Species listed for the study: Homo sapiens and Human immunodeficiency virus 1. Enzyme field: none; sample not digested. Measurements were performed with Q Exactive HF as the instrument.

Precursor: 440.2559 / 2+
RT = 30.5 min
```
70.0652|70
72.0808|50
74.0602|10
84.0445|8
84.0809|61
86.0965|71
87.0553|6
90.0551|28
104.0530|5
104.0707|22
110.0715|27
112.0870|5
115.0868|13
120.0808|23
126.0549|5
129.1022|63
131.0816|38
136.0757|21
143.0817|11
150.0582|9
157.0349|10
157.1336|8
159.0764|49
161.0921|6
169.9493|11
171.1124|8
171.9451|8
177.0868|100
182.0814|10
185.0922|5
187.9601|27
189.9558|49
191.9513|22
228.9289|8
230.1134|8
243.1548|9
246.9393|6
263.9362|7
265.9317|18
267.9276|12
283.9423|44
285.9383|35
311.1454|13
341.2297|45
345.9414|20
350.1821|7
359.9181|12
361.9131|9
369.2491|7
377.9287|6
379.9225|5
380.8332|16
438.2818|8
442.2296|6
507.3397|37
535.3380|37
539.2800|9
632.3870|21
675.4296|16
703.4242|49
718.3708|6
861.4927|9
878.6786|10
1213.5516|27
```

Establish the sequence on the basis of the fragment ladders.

The neutral mass of the precursor (m/z 440.2559, 2+) is 878.497 Da.

Start at 19.018 (water plus a proton) and follow the y series from the C-terminus:
y1 90.0551: +71.0373 = A
y2 177.0868: +87.0317 = S
y ion 442.2296: +265.1428 = a gap (could be H + K, in either order)
y ion 539.2800: +97.0504 = P
From: last y ion; to: whole peptide (MH+); difference: 340.22 = a gap, left open

b ladder as read from the N-terminus, with a proton (1.007) as the base:
b ion 341.2297: +340.2224 = a gap, left open
b ion 438.2818: +97.0521 = P
b ion 535.3380: +97.0562 = P
b ion 632.3870: +97.0490 = P
b ion 703.4242: +71.0372 = A
End of the b ladder to MH+ - H2O: 158.07 = a gap (could be A + S, or G + T, in either order)

Putting the steps together: {340.2224}PPPASA. This is not a full sequence.

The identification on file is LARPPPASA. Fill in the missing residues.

Gap 340.2224 -> LAR (340.222)
Peptide mass: 878.497 Da (calculated).

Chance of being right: 99%
Matched peaks: y2 (177.0868), imm. L/I (86.0965), imm. P (70.0652), b7 (703.4242), y2-H2O (159.0764), b3 (341.2297), a5 (507.3397), b5 (535.3380), y1 (90.0551), b6 (632.3870), a7 (675.4296), y6 (539.2800), a2 (157.1336), b4 (438.2818), y3-H2O (230.1134), y5 (442.2296), imm. R-NH3 (112.0870)